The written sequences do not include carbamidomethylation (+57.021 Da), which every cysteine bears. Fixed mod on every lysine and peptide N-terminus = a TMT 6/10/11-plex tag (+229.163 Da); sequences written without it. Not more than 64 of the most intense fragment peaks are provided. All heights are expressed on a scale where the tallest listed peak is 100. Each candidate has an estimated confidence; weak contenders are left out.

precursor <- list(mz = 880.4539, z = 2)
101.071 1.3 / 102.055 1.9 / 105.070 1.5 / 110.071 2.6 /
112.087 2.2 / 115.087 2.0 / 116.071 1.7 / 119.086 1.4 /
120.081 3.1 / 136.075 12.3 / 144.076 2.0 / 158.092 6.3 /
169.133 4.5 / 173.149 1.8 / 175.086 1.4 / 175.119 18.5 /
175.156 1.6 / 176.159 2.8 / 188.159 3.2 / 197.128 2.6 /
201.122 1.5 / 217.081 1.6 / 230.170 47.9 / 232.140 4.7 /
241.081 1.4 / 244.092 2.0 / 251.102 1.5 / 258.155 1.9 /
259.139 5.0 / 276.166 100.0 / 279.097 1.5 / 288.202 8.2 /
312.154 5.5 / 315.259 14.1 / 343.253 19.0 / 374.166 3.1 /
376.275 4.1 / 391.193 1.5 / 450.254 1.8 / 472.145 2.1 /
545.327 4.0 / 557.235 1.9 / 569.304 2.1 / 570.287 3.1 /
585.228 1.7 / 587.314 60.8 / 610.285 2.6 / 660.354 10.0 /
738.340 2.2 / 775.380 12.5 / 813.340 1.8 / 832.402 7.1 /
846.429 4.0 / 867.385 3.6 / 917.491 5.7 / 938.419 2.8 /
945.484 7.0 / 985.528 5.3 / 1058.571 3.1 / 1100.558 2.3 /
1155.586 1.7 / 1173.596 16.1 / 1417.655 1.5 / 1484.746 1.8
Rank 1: LW(+15.99)DDGIIDPVDTR
Probability: 0.90
Modified residues: oxidation on W2; Matched intensity: 81%; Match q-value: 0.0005; Protein: Methylcrotonoyl-CoA carboxylase beta chain, mitochondrial (Mccc2, Q3ULD5); Protein positions: 526-538; Taxon: Mus musculus; Neutral mass: 1758.893 Da; Order not shown by the fragments: P9-V10
Fragment annotation:
101.071 1.3 ? / 102.055 1.9 ? / 105.070 1.5 ? / 110.071 2.6 ? /
112.087 2.2 immonium R-NH3 / 115.087 2.0 ? / 116.071 1.7 ? / 119.086 1.4 ? /
120.081 3.1 ? / 136.075 12.3 ? / 144.076 2.0 ? / 158.092 6.3 y1-NH3 /
169.133 4.5 PV-CO internal / 173.149 1.8 ? / 175.086 1.4 ? / 175.119 18.5 y1 /
175.156 1.6 ? / 176.159 2.8 ? / 188.159 3.2 ? / 197.128 2.6 PV internal /
201.122 1.5 ? / 217.081 1.6 DT internal / 230.170 47.9 intact tag / 232.140 4.7 ? /
241.081 1.4 ? / 244.092 2.0 ? / 251.102 1.5 ? / 258.155 1.9 y2-H2O /
259.139 5.0 y2-NH3 / 276.166 100.0 y2 / 279.097 1.5 ? / 288.202 8.2 ? /
312.154 5.5 DPV internal / 315.259 14.1 a1 / 343.253 19.0 b1 / 374.166 3.1 y3-NH3 /
376.275 4.1 ? / 391.193 1.5 y3 / 450.254 1.8 ? / 472.145 2.1 ? /
545.327 4.0 b2 / 557.235 1.9 ? / 569.304 2.1 y5-H2O / 570.287 3.1 y5-NH3 /
585.228 1.7 ? / 587.314 60.8 y5 / 610.285 2.6 ? / 660.354 10.0 b3 /
738.340 2.2 ? / 775.380 12.5 b4 / 813.340 1.8 ? / 832.402 7.1 b5 /
846.429 4.0 ? / 867.385 3.6 ? / 917.491 5.7 a6 / 938.419 2.8 ? /
945.484 7.0 b6 / 985.528 5.3 y9 / 1058.571 3.1 b7 / 1100.558 2.3 y10 /
1155.586 1.7 b8-H2O / 1173.596 16.1 b8 / 1417.655 1.5 y12 / 1484.746 1.8 b11

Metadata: The sample under study is from Mus musculus. Experimental condition: material: CD4+ T cell blasts; extract: streptavidin affinity purification; mixed: p110δ-AviTag vs control pull-down, unstimulated vs TCR-stimulated. Cleaved with trypsin. Acquired on Q Exactive Plus with HCD.